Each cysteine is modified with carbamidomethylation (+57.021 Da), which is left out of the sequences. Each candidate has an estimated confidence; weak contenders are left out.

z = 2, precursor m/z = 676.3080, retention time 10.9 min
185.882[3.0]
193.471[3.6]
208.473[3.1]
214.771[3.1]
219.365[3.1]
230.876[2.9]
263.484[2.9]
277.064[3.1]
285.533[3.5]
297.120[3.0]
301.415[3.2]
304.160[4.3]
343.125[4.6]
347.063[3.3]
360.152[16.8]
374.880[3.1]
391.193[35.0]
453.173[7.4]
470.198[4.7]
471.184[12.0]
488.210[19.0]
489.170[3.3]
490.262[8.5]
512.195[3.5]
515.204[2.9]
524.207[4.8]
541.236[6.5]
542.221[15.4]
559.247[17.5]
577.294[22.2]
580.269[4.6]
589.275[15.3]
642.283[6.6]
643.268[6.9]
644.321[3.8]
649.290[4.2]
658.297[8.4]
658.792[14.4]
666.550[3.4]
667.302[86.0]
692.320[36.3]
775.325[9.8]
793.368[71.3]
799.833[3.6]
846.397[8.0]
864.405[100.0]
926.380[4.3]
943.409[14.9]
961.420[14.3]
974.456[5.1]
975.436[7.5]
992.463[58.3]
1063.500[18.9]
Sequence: SSNAQATDSVSER (99%)
Modified residues: none
Formula: C51H86N18O25
Theoretical neutral mass: 1350.6012 Da
Bonds covered: 10 of 12
Specificity: one end was not made by the enzyme
Residues whose order the peaks leave open: E12-R13
Peak labels:
ion	m/z
y2	304.160
b4-NH3	343.125
b4	360.152
y3	391.193
b5-H2O	470.198
b5-NH3	471.184
b5	488.210
y4	490.262
b6-H2O	541.236
b6-NH3	542.221
b6	559.247
y5	577.294
y11-H2O^2	580.269
y11^2	589.275
b7-H2O	642.283
b7-NH3	643.268
precursor-H2O^2	667.302
y6	692.320
b8	775.325
y7	793.368
y8-H2O	846.397
y8	864.405
b10-H2O	943.409
b10	961.420
y9-H2O	974.456
y9-NH3	975.436
y9	992.463
y10	1063.500

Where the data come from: Biological source: Staphylococcus aureus. Sample conditions: strain: USA300 JE2; material: cells; medium: tryptic soy agar with 100 mM MgCl2; time: 24 h growth; extract: streptavidin enrichment of probe-labelled proteins. The sample was digested using trypsin. Acquisition: CID on LTQ Orbitrap.